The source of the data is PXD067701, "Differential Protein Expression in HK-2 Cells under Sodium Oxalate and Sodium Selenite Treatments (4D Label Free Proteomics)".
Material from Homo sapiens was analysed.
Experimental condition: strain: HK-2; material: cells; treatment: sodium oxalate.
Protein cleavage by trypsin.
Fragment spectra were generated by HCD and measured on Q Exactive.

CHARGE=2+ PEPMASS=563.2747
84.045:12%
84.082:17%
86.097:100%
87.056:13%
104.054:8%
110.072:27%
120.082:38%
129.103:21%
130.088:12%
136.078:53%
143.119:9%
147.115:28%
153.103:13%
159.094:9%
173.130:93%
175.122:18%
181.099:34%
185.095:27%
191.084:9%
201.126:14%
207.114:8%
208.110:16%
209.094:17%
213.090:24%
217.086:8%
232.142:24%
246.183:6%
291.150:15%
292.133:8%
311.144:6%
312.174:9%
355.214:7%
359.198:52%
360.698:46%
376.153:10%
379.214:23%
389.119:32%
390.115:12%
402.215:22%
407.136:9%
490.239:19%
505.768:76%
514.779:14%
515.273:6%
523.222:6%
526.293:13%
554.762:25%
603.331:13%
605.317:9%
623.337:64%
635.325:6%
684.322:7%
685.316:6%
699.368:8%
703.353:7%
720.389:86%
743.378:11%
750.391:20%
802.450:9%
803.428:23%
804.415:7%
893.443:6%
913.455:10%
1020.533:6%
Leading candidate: DPYFIMPDK - 99%
Molecular formula: C53H76N10O15S; Calculated mass: 1124.5212 Da; Precursor mass error: +12.1 ppm; Source protein: DNA replication licensing factor MCM5 (MCM5, P33992); Position in protein: 210-218; Organism: Homo sapiens
Identified fragments: 147.115 [y1+], 359.198 [y3+], 490.239 [y4+], 603.331 [y5+], 750.391 [y6+], 913.455 [y7+], 505.768 [y8++], 213.090 [b2+], 376.153 [b3+], 523.222 [b4+], 129.103 [y1-H2O+], 130.088 [y1-NH3+], 185.095 [a2+], 554.762 [parent-NH3++], 84.082 [K-NH3 immonium], 86.097 [L/I immonium], 104.054 [M immonium], 120.082 [F immonium], 136.078 [Y immonium]